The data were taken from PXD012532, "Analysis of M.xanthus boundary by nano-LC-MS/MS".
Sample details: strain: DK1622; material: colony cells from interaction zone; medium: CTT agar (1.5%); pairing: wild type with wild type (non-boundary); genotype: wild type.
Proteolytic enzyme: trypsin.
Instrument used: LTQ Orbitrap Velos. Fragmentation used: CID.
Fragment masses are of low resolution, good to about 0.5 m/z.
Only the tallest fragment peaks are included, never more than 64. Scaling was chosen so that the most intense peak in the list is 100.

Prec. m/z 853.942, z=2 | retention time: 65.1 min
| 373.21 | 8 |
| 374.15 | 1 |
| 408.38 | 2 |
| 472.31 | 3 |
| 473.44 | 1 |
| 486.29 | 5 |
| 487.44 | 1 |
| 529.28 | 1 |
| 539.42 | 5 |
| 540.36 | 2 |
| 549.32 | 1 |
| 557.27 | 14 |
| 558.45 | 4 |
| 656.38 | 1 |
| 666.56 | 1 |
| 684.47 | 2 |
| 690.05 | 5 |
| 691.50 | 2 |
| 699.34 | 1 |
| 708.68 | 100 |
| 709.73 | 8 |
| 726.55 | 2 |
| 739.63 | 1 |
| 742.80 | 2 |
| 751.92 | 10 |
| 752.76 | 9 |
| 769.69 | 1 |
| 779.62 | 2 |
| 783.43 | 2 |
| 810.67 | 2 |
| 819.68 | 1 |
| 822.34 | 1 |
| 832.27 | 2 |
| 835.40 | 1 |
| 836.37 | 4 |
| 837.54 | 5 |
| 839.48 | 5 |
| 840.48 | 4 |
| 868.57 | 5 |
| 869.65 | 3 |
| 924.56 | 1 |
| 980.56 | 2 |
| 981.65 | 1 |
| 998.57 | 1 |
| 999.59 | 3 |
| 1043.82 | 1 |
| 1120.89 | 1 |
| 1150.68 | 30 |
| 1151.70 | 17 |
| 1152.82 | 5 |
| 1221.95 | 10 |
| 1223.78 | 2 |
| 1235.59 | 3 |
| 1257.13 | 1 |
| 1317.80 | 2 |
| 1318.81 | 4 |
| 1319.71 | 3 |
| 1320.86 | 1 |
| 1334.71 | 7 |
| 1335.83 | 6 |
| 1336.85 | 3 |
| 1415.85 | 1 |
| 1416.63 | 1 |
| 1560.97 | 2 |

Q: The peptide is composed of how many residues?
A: It contains 17 residues.

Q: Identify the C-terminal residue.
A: K (lysine).

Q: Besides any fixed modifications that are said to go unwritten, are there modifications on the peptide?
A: No, nothing to report.

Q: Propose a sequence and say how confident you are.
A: {"GFSPPAPGQPDAVLPEK": "high"}

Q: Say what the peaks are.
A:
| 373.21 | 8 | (y3)
| 374.15 | 1 | (y3 13C)
| 408.38 | 2 | (?)
| 472.31 | 3 | (?)
| 473.44 | 1 | (?)
| 486.29 | 5 | (?)
| 487.44 | 1 | (?)
| 529.28 | 1 | (?)
| 539.42 | 5 | (b6-H2O)
| 540.36 | 2 | (?)
| 549.32 | 1 | (?)
| 557.27 | 14 | (b6)
| 558.45 | 4 | (b6 13C)
| 656.38 | 1 | (?)
| 666.56 | 1 | (?)
| 684.47 | 2 | (?)
| 690.05 | 5 | (?)
| 691.50 | 2 | (?)
| 699.34 | 1 | (?)
| 708.68 | 100 | (y14++)
| 709.73 | 8 | (?)
| 726.55 | 2 | (?)
| 739.63 | 1 | (?)
| 742.80 | 2 | (?)
| 751.92 | 10 | (y15++)
| 752.76 | 9 | (?)
| 769.69 | 1 | (?)
| 779.62 | 2 | (?)
| 783.43 | 2 | (?)
| 810.67 | 2 | (?)
| 819.68 | 1 | (?)
| 822.34 | 1 | (?)
| 832.27 | 2 | (?)
| 835.40 | 1 | (?)
| 836.37 | 4 | (?)
| 837.54 | 5 | (?)
| 839.48 | 5 | (b9)
| 840.48 | 4 | (?)
| 868.57 | 5 | (y8)
| 869.65 | 3 | (y8 13C)
| 924.56 | 1 | (?)
| 980.56 | 2 | (?)
| 981.65 | 1 | (?)
| 998.57 | 1 | (?)
| 999.59 | 3 | (?)
| 1043.82 | 1 | (?)
| 1120.89 | 1 | (?)
| 1150.68 | 30 | (y11)
| 1151.70 | 17 | (y11 13C)
| 1152.82 | 5 | (?)
| 1221.95 | 10 | (?)
| 1223.78 | 2 | (?)
| 1235.59 | 3 | (?)
| 1257.13 | 1 | (?)
| 1317.80 | 2 | (?)
| 1318.81 | 4 | (y13)
| 1319.71 | 3 | (y13 13C)
| 1320.86 | 1 | (?)
| 1334.71 | 7 | (b14)
| 1335.83 | 6 | (b14 13C)
| 1336.85 | 3 | (?)
| 1415.85 | 1 | (?)
| 1416.63 | 1 | (?)
| 1560.97 | 2 | (b16)